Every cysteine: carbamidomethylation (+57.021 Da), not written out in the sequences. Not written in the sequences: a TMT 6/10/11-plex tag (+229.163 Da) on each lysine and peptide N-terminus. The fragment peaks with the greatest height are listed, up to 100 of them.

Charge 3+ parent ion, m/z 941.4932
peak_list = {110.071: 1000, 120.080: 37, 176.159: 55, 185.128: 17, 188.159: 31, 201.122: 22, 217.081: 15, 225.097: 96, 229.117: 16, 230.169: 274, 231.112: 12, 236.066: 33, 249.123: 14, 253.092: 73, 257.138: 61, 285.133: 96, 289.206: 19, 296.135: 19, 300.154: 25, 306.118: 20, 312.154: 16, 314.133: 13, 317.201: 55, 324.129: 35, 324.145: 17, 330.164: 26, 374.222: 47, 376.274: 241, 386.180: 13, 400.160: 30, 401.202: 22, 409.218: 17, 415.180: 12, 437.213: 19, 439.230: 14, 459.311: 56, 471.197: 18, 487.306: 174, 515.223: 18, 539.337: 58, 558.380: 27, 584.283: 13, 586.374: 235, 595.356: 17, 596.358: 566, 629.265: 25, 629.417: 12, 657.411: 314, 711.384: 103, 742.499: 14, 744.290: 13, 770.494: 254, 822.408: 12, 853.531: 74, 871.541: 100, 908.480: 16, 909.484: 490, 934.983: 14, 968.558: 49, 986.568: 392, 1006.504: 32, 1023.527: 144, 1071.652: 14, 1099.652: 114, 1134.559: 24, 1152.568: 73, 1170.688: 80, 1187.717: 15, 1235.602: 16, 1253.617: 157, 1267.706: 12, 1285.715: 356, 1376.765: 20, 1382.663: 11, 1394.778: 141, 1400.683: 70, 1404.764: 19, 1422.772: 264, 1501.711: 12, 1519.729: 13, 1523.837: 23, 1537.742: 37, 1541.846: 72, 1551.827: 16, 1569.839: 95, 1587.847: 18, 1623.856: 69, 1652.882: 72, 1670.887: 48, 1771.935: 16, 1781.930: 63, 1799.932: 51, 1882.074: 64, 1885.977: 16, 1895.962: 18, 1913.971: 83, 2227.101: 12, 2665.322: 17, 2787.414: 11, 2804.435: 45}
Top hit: SGLVALTDIADHFTENPTDGYK
Reliability: 0.99
Modifications: only the fixed ones
Calculated monoisotopic mass: 2821.4540 Da
Error: +1.3 ppm
Intensity explained: 92%
Bond coverage: 20 of 21
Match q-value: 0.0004
Protein: S1 motif domain-containing protein (NEMVEDRAFT_v1g244138, A7SBJ3)
Position in protein: 1171-1192
Stretches of unproven order: P17-T18
Peak identities: immonium H = 110.071; immonium F = 120.080; int(AL) = 185.128; int(DI-CO) = 201.122; int(TD) = 217.081; int(DH-CO) = 225.097; int(DI) = 229.117; intact tag = 230.169; int(FT-H2O) = 231.112; int(FT) = 249.123; int(DH) = 253.092; int(HF-CO) = 257.138; int(HF) = 285.133; a1+ = 289.206; int(DIA) = 300.154; int(LTD-H2O) = 312.154; int(PTD) = 314.133; b1+ = 317.201; int(ADH) = 324.129; int(LTD) = 330.164; b2+ = 374.222; y1+ = 376.274; int(HFT) = 386.180; int(DHF) = 400.160; int(ALTD) = 401.202; int(DIAD) = 415.180; int(IADH) = 437.213; a3+ = 459.311; int(ADHF) = 471.197; b3+ = 487.306; int(HFTE) = 515.223; y2+ = 539.337; a4+ = 558.380; b4+ = 586.374; y3+ = 596.358; a5+ = 629.417; b5+ = 657.411; y4+ = 711.384; a6+ = 742.499; b6+ = 770.494; b7-H2O+ = 853.531; b7+ = 871.541; y6+ = 909.484; b8-H2O+ = 968.558; b8+ = 986.568; y7-NH3+ = 1006.504; y7+ = 1023.527; a9+ = 1071.652; b9+ = 1099.652; y8-H2O+ = 1134.559; y8+ = 1152.568; b10+ = 1170.688; y9-H2O+ = 1235.602; y9+ = 1253.617; b11-H2O+ = 1267.706; b11+ = 1285.715; y10-H2O+ = 1382.663; a12+ = 1394.778; y10+ = 1400.683; b12-H2O+ = 1404.764; b12+ = 1422.772; y11-H2O+ = 1519.729; y11+ = 1537.742; a13+ = 1541.846; b13-H2O+ = 1551.827; b13+ = 1569.839; b14-H2O+ = 1652.882; b14+ = 1670.887; a15+ = 1771.935; b15-H2O+ = 1781.930; b15+ = 1799.932; a16+ = 1885.977; b16-H2O+ = 1895.962; b16+ = 1913.971; b19+ = 2227.101

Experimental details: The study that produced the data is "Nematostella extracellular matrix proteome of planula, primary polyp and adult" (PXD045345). Species of origin: Nematostella vectensis. Cleavage enzyme: trypsin. Spectrometer: Q Exactive.